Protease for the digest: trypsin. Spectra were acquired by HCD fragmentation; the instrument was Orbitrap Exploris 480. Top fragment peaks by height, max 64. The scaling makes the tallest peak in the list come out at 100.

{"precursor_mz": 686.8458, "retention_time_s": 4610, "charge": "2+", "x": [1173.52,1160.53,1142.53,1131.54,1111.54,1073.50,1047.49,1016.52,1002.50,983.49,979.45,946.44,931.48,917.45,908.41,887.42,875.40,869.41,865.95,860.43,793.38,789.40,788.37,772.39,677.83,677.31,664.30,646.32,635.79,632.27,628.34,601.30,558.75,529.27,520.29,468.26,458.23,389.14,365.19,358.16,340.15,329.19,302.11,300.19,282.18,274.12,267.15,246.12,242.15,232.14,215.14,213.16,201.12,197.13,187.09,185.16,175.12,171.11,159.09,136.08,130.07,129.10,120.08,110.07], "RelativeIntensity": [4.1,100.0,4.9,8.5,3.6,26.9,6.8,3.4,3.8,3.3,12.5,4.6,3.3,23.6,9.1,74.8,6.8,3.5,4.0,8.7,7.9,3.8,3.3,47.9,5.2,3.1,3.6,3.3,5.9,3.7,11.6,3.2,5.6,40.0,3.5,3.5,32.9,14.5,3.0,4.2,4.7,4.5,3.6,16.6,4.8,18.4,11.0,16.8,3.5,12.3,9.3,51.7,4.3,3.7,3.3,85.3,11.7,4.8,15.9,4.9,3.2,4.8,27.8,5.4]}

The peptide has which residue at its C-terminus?
R = arginine.

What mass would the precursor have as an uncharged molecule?
The expression (m/z − 1.00728) × 2 evaluates to 1371.677 Da.

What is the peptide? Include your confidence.
VISWDSGVAPEGR (confident)

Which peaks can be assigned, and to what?
175.12,y1
232.14,y2
458.23,y4
529.27,y5
628.34,y6
772.39,y8
887.42,y9
1073.50,y10
1160.53,y11
213.16,b2
300.19,b3
601.30,b5
869.41,y9-H2O
1142.53,y11-H2O
282.18,b3-H2O
468.26,b4-H2O
185.16,a2
171.11,internal VA
201.12,internal IS
246.12,internal SW-CO
274.12,internal SW
302.11,internal WD
389.14,internal SWD
159.09,Imm-W
Looks chimeric with: EIDVGPENPTFR [z=2] - b3 358.16, y4 520.29, y7 860.43, y8 917.45, y9 1016.52, y10 1131.54